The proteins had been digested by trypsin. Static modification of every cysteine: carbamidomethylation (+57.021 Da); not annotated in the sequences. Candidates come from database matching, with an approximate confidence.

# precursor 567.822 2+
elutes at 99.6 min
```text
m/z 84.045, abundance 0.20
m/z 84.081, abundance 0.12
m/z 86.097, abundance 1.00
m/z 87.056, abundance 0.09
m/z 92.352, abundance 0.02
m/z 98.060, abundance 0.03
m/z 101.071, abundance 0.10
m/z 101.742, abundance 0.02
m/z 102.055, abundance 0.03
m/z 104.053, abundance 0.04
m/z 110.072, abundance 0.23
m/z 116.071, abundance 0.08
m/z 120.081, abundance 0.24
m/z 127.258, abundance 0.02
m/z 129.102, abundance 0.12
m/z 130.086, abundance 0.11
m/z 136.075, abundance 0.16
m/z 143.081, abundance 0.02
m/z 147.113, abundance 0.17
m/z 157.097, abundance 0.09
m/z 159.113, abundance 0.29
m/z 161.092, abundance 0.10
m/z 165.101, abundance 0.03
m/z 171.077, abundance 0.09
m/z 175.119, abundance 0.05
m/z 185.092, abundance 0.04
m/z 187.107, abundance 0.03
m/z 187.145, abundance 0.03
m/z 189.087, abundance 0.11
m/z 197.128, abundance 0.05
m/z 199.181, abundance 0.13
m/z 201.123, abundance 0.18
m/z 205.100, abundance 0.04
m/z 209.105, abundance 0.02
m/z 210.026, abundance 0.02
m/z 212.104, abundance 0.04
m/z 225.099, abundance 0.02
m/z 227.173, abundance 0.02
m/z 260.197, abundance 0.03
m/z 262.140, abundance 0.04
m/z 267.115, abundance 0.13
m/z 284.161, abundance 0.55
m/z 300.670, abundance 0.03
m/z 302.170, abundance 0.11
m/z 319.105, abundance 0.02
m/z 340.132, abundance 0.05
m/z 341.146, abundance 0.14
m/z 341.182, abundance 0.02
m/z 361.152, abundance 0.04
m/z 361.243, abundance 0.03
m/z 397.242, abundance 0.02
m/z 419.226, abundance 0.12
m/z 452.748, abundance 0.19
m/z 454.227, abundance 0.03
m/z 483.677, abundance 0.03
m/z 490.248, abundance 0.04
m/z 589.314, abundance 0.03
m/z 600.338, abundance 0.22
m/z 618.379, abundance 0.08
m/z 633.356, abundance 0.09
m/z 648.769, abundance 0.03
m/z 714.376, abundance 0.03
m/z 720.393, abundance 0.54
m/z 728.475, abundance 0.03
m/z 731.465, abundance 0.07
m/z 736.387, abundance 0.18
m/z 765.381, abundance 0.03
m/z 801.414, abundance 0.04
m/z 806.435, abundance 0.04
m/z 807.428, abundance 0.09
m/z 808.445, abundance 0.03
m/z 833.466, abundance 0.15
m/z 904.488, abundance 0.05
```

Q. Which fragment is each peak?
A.
- y1 +K, 147.113
- y4 +SNA, 419.226
- y6 +TI, 633.356
- y7 +S, 720.393
- y8 +I, 833.466
- b2 +ST, 189.087
- b3 +L, 302.170
- y1-H2O, 129.102
- y1-NH3, 130.086
- y2-NH3, 201.123
- b2-H2O, 171.077
- b3-H2O, 284.161
- b4-H2O, 397.242
- a2, 161.092
- immonium K-NH3, 84.081
- immonium L/I, 86.097
- immonium N, 87.056

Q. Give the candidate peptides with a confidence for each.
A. {"STLISTISNAK": "90%", "TSIIGSTNLTK": "10%"}

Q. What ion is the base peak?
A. Identity of m/z 86.097: immonium L/I - the immonium ion of leucine or isoleucine.

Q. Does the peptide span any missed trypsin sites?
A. Count: 0.

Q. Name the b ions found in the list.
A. b2 and b3.